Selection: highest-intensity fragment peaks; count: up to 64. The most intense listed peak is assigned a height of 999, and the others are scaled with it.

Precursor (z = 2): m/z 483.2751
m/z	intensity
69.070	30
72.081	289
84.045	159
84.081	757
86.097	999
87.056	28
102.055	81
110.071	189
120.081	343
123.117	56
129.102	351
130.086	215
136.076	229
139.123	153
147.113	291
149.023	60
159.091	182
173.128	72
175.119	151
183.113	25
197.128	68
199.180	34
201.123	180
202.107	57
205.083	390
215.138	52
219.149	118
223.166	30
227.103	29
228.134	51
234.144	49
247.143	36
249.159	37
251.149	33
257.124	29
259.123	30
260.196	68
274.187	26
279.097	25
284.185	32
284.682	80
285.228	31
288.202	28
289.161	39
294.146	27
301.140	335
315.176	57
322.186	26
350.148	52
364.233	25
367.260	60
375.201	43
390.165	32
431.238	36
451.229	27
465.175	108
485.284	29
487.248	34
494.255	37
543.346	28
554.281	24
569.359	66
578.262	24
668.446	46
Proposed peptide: KDYWLIK
Confidence in the match: 90%
Next best: n/a
Formula: C48H72N10O11; Theoretical neutral mass: 964.5382 Da; Explained intensity: 45%; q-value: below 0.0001; Order not fixed by the main ion series: K1-L5
Assigned peaks:
- imm(K-NH3), 84.08
- imm(L/I), 86.10
- y1-H2O, 129.10
- y1-NH3, 130.09
- imm(Y), 136.08
- y1, 147.11
- imm(W), 159.09
- b2-NH3, 227.10
- y2, 260.20
- b3-NH3, 390.17
- internal DYW, 465.18
- internal DYWL, 578.26

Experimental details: The origin of the sample is Schistosoma mansoni. Recorded for this sample: material: male posterior third (back end); time: adult, 45 days after mouse infection; sex: male. enzyme=trypsin.